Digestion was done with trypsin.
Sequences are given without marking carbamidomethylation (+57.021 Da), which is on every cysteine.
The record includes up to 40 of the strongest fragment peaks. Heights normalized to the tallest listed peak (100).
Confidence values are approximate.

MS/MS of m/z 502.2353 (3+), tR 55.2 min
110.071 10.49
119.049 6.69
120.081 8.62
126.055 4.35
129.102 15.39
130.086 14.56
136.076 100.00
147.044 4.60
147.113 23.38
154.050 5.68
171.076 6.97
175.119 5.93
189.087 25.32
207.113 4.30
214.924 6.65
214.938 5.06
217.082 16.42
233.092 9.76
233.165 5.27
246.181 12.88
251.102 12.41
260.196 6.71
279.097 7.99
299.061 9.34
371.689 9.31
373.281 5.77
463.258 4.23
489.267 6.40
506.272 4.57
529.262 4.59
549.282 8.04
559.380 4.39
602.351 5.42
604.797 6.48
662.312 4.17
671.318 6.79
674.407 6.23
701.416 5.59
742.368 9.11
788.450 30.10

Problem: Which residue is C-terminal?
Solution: It is lysine (K).

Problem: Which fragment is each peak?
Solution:
110.071,Imm-H
129.102,y1-18
130.086,y1-17
136.076,Imm-Y
147.113,y1
246.181,y2
251.102,a2
279.097,b2
463.258,y8(2+)
489.267,y4
549.282,y10(2+)
602.351,y5
604.797,y11-18(2+)
662.312,y12-18(2+)
671.318,y12(2+)
701.416,y6
788.450,y7

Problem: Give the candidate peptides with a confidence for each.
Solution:
- YDEN(deam)GHSVINEVK (0.95)

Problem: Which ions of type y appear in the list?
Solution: y1, y2, y4, y5, y6, y7, y8, y10 and y12.

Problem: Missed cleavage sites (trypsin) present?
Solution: Zero.

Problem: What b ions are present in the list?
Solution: b2.